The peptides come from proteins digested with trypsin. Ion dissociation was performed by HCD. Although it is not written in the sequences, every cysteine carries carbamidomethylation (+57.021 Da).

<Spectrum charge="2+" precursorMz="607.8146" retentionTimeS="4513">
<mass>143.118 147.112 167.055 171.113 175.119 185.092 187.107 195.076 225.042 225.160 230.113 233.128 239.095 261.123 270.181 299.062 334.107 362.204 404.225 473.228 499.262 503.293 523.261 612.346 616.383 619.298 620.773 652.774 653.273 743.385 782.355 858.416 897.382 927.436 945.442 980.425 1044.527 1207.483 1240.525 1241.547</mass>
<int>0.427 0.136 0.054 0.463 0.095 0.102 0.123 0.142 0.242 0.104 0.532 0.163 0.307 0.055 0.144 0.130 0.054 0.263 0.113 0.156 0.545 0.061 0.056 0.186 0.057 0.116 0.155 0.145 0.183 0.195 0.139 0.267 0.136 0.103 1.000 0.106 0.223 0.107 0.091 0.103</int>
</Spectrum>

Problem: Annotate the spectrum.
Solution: [(147.11, "y1+ +K"), (362.20, "y4+ +GGT"), (499.26, "y5+ +H"), (612.35, "y6+ +I"), (743.39, "y7+ +M"), (858.42, "y8+ +D"), (945.44, "y9+ +S"), (473.23, "y9++"), (1044.53, "y10+ +V"), (171.11, "b2+ +GL"), (270.18, "b3+ +V"), (927.44, "y9-H2O+"), (143.12, "a2+"), (187.11, "VS internal"), (334.11, "SDM internal")]

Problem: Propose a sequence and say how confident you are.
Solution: GLVSDMIHGGTK
Estimated probability: 99%
Probable co-eluting peptide: TQVSTPYM[Oxidation]DYSHGYR (3+), giving y1+ 175.12, b2+ 230.11, y5+ 619.30, y6+ 782.36, y7+ 897.38, y9+ 1207.48